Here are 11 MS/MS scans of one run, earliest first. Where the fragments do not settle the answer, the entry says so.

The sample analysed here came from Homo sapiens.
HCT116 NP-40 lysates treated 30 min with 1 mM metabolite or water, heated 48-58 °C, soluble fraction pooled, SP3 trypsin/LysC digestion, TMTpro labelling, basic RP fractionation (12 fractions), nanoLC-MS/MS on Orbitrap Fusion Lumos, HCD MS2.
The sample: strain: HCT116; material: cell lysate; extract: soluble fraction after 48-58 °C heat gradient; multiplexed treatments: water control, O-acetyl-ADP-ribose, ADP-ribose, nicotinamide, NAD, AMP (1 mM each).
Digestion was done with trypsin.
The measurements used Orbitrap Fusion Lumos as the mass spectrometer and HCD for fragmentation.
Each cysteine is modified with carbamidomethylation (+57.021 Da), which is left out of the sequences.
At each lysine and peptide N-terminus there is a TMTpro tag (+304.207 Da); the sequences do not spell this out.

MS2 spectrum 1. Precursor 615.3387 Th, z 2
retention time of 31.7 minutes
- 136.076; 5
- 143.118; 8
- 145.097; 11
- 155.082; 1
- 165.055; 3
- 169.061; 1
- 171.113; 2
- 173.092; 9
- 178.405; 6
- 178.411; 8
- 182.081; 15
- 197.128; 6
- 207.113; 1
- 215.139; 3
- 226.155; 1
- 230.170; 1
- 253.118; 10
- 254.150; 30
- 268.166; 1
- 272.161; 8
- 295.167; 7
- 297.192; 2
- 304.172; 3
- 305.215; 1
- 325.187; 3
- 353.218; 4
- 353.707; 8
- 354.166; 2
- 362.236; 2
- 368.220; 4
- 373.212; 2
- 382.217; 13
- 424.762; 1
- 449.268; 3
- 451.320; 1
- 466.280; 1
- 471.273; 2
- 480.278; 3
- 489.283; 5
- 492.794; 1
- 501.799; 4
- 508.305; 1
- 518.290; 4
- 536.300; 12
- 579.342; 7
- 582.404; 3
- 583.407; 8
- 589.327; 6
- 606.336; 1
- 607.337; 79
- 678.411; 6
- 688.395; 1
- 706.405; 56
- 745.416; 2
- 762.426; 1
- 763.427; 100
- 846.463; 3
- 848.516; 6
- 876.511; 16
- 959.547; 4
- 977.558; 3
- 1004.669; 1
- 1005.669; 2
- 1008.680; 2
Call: GSSAVGLTAY
Match confidence: confident, 99%
Other contenders: none close
Theoretical neutral mass: 1228.6624 Da
Error: +0.4 ppm
Matched peaks: imm(Y) = 136.076; int AV-28 = 143.118; int TA-28 = 145.097; int TA-18 = 155.082; int AV = 171.113; int TA = 173.092; y1 = 182.081; int LT-18 = 197.128; int LT = 215.139; y2 = 253.118; int GLT-18 = 254.150; int GLT = 272.161; intact tag = 305.215; y3 = 354.166; b1 = 362.236; b2 = 449.268; a3 = 508.305; b3-18 = 518.290; b3 = 536.300; a4 = 579.342; b4-18 = 589.327; parent-18^2 = 606.336; b4 = 607.337; a5 = 678.411; b5-18 = 688.395; b5 = 706.405; b6-18 = 745.416; b6 = 763.427; a7 = 848.516; b7 = 876.511; b8-18 = 959.547; b8 = 977.558

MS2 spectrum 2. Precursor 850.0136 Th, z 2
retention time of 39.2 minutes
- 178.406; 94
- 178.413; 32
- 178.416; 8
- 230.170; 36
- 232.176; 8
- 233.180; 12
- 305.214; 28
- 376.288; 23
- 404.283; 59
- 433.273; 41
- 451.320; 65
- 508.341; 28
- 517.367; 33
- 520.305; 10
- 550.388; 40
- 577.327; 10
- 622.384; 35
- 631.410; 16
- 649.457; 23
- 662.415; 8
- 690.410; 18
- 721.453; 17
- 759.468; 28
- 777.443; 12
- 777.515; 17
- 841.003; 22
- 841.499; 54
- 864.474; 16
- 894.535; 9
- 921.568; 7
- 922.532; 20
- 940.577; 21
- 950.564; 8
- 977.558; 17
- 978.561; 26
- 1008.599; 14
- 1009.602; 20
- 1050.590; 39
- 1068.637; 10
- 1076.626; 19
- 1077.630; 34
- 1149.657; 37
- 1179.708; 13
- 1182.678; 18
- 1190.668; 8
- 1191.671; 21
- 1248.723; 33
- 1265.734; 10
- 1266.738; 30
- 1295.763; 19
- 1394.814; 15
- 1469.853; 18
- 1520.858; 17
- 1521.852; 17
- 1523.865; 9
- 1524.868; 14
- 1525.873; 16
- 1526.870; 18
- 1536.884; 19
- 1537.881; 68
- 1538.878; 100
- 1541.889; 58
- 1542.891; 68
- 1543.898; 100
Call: QSGLSSLVNGK picked at isotope +1
Match confidence: probable, 90%
Other contenders: none close
Theoretical neutral mass: 1696.9969 Da
Matched peaks: intact tag = 305.214; b1 = 433.273; y1 = 451.320; y2 = 508.341; b2 = 520.305; b3 = 577.327; y3 = 622.384; a4 = 662.415; b4 = 690.410; y4 = 721.453; b5 = 777.443; b6 = 864.474; y6 = 921.568; b7 = 977.558; b7+i = 978.561; y7 = 1008.599; y7+i = 1009.602; b8 = 1076.626; b8+i = 1077.630; b9 = 1190.668; b9+i = 1191.671; y10 = 1265.734; y10+i = 1266.738

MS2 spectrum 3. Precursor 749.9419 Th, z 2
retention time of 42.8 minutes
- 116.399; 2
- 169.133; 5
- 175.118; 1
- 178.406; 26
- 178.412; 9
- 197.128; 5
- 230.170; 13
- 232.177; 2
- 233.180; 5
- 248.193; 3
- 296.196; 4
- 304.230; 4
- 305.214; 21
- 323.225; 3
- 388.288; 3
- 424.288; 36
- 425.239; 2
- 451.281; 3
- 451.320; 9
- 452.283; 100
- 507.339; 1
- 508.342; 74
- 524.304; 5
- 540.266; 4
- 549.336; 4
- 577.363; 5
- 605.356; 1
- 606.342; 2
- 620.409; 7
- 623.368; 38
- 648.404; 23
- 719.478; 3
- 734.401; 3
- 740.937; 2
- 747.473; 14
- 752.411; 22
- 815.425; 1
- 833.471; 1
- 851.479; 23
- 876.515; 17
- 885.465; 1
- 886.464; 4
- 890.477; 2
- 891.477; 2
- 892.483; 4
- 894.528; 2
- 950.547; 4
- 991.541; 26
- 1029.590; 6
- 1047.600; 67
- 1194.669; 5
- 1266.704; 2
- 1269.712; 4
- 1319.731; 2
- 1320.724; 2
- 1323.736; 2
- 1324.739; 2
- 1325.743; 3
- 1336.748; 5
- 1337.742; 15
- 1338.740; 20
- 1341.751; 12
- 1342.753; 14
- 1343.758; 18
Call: FPVVEN[Deamidated]GK
Match confidence: confident, 99%
Other contenders: none close
Theoretical neutral mass: 1497.8688 Da
Error: +0.3 ppm
Matched peaks: int PV-28 = 169.133; int PV = 197.128; int PVV = 296.196; intact tag = 305.214; a1 = 424.288; int PVVE = 425.239; y1 = 451.320; b1 = 452.283; y2 = 508.342; y7^2 = 524.304; int PVVEN[Deamidated] = 540.266; b2 = 549.336; y3-18 = 605.356; y3-17 = 606.342; a3 = 620.409; y3 = 623.368; b3 = 648.404; a4 = 719.478; y4-18 = 734.401; parent-18^2 = 740.937; b4 = 747.473; y4 = 752.411; y5-18 = 833.471; y5 = 851.479; b5 = 876.515; y6 = 950.547; b6 = 991.541; y7-18 = 1029.590; y7 = 1047.600

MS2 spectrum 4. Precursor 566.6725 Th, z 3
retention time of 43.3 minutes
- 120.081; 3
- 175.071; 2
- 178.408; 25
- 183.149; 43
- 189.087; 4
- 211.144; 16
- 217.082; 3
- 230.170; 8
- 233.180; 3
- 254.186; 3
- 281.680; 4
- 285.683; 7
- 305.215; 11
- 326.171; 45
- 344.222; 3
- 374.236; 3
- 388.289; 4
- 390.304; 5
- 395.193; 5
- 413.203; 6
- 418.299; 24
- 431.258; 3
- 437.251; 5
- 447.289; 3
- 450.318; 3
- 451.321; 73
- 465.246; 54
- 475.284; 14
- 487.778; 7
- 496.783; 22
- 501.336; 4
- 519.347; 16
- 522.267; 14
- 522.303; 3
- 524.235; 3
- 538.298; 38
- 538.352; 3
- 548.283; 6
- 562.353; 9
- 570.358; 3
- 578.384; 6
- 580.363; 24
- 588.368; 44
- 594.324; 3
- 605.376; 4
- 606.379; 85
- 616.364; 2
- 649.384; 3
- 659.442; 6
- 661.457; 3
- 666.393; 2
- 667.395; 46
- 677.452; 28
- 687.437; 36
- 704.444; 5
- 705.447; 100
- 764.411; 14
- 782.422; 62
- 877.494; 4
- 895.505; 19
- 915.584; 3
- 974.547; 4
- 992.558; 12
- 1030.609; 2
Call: ITSVPLDSEK picked at isotope +1
Match confidence: confident, 99%
Other contenders: none close
Theoretical neutral mass: 1695.9904 Da
Matched peaks: int PL-28 = 183.149; int TS = 189.087; int PL = 211.144; int SE = 217.082; y2-18^2 = 281.680; intact tag = 305.215; int PLD = 326.171; a1 = 390.304; int PLDS = 413.203; b1 = 418.299; y1 = 451.321; y6-18^2 = 487.778; y6^2 = 496.783; b2-18 = 501.336; b2 = 519.347; y2-18 = 562.353; a3 = 578.384; y2 = 580.363; b3-18 = 588.368; b3 = 606.379; y3-18 = 649.384; y3 = 667.395; a4 = 677.452; b4-18 = 687.437; b4 = 705.447; y4-18 = 764.411; y4 = 782.422; y5-18 = 877.494; y5 = 895.505; b6 = 915.584; y6-18 = 974.547; y6 = 992.558; b7 = 1030.609

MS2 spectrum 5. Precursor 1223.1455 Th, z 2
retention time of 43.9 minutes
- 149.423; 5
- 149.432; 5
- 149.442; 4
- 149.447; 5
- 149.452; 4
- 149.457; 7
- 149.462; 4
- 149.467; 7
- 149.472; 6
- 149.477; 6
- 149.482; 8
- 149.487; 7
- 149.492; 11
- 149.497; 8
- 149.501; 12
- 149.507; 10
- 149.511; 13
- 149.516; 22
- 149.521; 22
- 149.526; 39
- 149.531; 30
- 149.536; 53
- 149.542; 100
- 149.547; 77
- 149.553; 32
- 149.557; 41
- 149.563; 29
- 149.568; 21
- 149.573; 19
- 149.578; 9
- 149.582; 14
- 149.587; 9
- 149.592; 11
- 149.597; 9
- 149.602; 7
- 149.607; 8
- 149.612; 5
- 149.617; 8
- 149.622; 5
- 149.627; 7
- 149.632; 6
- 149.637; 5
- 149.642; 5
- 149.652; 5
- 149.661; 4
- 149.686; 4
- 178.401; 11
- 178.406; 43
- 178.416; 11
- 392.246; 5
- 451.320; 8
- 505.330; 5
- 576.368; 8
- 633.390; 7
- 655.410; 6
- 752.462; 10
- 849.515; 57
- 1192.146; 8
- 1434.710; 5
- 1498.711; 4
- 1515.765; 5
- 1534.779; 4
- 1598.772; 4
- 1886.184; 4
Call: SLAGPSSEM[Oxidation]ETSVPPGFK
Match confidence: probable, 90%
Other contenders: none close
Theoretical neutral mass: 2444.2754 Da
Error: +0.4 ppm
Matched peaks: b1 = 392.246; y1 = 451.320; b2 = 505.330; b3 = 576.368; b4 = 633.390; y3 = 655.410; y4 = 752.462; y5 = 849.515

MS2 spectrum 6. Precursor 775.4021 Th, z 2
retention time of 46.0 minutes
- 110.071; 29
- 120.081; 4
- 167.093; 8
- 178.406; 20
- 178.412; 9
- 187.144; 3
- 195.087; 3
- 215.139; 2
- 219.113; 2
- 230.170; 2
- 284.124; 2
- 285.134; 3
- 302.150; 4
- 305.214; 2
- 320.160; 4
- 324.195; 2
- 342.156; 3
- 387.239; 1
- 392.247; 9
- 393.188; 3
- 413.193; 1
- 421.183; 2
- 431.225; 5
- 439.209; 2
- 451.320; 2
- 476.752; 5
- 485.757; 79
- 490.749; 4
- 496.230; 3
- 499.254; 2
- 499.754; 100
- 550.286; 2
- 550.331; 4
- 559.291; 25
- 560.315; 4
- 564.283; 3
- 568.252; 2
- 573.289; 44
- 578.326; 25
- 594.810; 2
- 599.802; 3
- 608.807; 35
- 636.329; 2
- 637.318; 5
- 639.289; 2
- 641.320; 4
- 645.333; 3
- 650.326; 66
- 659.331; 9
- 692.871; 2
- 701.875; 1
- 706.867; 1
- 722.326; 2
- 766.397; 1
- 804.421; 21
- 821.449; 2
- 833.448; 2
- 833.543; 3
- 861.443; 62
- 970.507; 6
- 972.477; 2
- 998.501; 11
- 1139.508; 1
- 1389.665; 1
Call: SWPEGHFATIT
Match confidence: confident, 99%
Other contenders: none close
Theoretical neutral mass: 1548.7897 Da
Error: -0.1 ppm
Matched peaks: imm(H) = 110.071; imm(F) = 120.081; int GH-28 = 167.093; int GH = 195.087; y2-18 = 215.139; int FA = 219.113; int PEG = 284.124; int HF = 285.134; int FAT-18 = 302.150; intact tag = 305.214; int FAT = 320.160; int GHF = 342.156; b1 = 392.247; int GHFA = 413.193; int PEGH = 421.183; b6-18^2 = 490.749; b6^2 = 499.754; a2 = 550.331; b2-18 = 560.315; b7-18^2 = 564.283; int PEGHF = 568.252; b7^2 = 573.289; b2 = 578.326; b8-18^2 = 599.802; b8^2 = 608.807; int PEGHFA = 639.289; b9-18^2 = 650.326; b9^2 = 659.331; b10-18^2 = 706.867; parent-18^2 = 766.397; b4 = 804.421; a5 = 833.448; b5 = 861.443; a6 = 970.507; y9 = 972.477; b6 = 998.501

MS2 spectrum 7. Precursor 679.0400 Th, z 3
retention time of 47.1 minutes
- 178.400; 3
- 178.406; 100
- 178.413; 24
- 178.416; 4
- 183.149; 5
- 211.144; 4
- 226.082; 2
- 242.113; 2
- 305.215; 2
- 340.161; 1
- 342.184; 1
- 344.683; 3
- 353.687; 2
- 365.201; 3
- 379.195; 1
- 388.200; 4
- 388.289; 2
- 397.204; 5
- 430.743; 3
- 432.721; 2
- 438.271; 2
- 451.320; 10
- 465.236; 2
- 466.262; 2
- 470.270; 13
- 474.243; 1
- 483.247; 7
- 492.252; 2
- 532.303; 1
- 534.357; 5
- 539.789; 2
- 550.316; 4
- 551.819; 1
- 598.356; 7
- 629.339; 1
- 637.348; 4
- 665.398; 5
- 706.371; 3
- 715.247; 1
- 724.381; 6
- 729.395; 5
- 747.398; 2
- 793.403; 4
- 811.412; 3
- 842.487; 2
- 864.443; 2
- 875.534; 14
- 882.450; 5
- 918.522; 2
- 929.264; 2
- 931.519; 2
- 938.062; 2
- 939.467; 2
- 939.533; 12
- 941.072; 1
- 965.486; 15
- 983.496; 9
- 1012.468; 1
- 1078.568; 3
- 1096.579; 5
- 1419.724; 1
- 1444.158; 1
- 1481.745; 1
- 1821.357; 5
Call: GTSSSSATLPLMM[Oxidation]K
Match confidence: confident, 98%
Other contenders: none close
Theoretical neutral mass: 2034.0986 Da
Error: -0.2 ppm
Matched peaks: intact tag = 305.215; int PLM = 342.184; y3^2 = 365.201; y5-64^2 = 438.271; y1 = 451.320; y5^2 = 470.270; b3-18 = 532.303; y2-64 = 534.357; b3 = 550.316; y2 = 598.356; b4 = 637.348; y3-64 = 665.398; b5-18 = 706.371; b5 = 724.381; y3 = 729.395; b6-18 = 793.403; b6 = 811.412; y4 = 842.487; b7-18 = 864.443; y5-64 = 875.534; b7 = 882.450; y5 = 939.533; b8-18 = 965.486; b8 = 983.496; b9-18 = 1078.568; b9 = 1096.579

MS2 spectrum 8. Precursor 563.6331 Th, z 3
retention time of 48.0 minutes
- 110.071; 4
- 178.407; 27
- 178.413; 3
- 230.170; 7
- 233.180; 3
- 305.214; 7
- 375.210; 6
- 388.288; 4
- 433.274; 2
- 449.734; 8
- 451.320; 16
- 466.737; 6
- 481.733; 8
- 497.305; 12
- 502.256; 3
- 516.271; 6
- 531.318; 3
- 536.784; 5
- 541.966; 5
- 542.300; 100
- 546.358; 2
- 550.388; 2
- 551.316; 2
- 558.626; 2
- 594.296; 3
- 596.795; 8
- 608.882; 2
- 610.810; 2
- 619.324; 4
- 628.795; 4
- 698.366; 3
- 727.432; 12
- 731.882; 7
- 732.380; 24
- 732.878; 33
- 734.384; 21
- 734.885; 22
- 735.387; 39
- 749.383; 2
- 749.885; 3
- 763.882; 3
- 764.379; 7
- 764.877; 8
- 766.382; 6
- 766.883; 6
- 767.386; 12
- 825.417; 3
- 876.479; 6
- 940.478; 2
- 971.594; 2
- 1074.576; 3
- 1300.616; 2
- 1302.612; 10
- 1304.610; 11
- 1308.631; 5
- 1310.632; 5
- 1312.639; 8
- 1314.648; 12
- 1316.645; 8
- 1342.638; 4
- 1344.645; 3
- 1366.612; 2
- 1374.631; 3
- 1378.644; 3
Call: M[Oxidation]YPIDFEK and a sodium ion in place of a proton (+21.982 Da), position not fixed by the fragments
Match confidence: possible, 40%
Other contenders: none close
Matched peaks: intact tag = 305.214; y1 = 451.320; parent-64^3 = 542.300; b2-64 = 551.316; y7-17^2 = 610.810; y7^2 = 619.324; y3 = 727.432; y6 = 1074.576

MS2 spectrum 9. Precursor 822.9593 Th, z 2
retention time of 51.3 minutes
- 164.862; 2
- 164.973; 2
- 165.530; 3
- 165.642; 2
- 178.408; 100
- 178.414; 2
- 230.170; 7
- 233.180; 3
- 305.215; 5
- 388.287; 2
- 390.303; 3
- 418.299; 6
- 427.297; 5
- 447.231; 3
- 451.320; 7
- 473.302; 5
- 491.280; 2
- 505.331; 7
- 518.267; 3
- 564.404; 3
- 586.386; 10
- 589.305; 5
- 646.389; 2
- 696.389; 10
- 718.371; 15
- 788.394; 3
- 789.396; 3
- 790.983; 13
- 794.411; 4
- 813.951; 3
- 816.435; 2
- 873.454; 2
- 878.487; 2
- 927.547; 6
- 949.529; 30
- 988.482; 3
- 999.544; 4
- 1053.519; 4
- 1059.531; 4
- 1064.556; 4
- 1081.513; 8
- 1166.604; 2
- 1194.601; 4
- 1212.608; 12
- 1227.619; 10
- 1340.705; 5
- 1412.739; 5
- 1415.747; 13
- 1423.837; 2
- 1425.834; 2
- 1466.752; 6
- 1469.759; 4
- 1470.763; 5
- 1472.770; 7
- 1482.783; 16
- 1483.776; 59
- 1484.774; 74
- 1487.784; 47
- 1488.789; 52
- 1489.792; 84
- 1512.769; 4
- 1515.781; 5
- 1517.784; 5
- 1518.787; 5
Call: LYDAYELK plus a sodium ion in place of a proton (+21.982 Da), site not determined
Match confidence: possible, 40%
Other contenders: none close
Matched peaks: intact tag = 305.215; a1 = 390.303; b1 = 418.299; y1 = 451.320; y2 = 564.404; b3 = 696.389; parent-18^2 = 813.951; y4 = 878.487; y5 = 949.529; a6 = 1053.519; y6 = 1064.556; b6 = 1081.513; a7 = 1166.604; b7 = 1194.601; y7 = 1227.619

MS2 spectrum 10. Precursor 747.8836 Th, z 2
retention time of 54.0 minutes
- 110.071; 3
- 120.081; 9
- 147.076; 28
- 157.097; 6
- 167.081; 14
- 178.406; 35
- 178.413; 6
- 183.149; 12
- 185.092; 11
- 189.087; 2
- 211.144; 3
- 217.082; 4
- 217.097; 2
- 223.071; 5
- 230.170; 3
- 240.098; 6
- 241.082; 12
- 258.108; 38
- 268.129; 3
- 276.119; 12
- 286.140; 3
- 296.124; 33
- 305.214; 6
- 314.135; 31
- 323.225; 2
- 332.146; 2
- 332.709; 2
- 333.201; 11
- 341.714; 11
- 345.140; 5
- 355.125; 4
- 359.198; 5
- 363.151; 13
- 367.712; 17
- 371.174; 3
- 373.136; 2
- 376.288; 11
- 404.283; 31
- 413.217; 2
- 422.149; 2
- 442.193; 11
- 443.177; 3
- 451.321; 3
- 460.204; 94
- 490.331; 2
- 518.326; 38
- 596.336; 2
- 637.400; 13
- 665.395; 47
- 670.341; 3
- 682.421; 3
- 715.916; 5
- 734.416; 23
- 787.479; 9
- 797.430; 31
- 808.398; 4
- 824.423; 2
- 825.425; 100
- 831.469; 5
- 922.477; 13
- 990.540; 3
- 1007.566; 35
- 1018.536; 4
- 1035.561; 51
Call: VNFCPLPSEQ
Match confidence: confident, 99%
Other contenders: none close
Theoretical neutral mass: 1493.7509 Da
Error: +1.2 ppm
Matched peaks: imm(F) = 120.081; y1 = 147.076; int PS-28 = 157.097; int PS-18 = 167.081; int PL-28 = 183.149; int PS = 185.092; int SE-28 = 189.087; int PL = 211.144; int SE = 217.082; y2-18 = 258.108; y2 = 276.119; int PSE-18 = 296.124; intact tag = 305.214; int PSE = 314.135; y3-18 = 345.140; y3 = 363.151; int CPL = 371.174; a1 = 376.288; b1 = 404.283; int NFC = 422.149; y4-18 = 442.193; y4-17 = 443.177; y4 = 460.204; a2 = 490.331; b2 = 518.326; a3 = 637.400; b3 = 665.395; y6 = 670.341; a4 = 797.430; b4-17 = 808.398; b4 = 825.425; b5 = 922.477; a6 = 1007.566; b6-17 = 1018.536; b6 = 1035.561

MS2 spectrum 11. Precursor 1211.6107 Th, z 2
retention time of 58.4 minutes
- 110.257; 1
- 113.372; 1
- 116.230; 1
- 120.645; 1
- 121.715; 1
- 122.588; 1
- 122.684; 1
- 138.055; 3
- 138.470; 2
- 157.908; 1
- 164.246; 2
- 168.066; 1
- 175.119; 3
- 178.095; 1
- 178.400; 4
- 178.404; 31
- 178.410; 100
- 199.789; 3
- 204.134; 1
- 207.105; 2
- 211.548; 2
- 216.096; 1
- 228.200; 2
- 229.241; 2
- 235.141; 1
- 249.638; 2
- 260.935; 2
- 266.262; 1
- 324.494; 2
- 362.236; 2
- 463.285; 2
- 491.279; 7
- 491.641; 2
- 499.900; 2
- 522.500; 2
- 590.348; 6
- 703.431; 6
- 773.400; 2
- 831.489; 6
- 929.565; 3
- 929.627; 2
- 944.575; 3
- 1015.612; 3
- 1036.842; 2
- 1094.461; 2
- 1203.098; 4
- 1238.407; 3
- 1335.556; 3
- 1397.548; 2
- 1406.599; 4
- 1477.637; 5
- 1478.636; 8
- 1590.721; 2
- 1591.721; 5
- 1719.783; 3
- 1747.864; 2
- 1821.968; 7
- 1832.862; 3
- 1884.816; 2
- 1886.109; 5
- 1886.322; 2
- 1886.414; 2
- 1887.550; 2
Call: GEVLQIAANQCCPECVLR picked at isotope +1
Match confidence: confident, 99%
Other contenders: none close
Theoretical neutral mass: 2420.1935 Da
Matched peaks: y1 = 175.119; b1 = 362.236; a2 = 463.285; b2 = 491.279; b3 = 590.348; b4 = 703.431; y6 = 773.400; b5 = 831.489; b6 = 944.575; b7 = 1015.612; y10 = 1335.556; y11 = 1406.599; y12 = 1477.637; y12+i = 1478.636; y13 = 1590.721; y13+i = 1591.721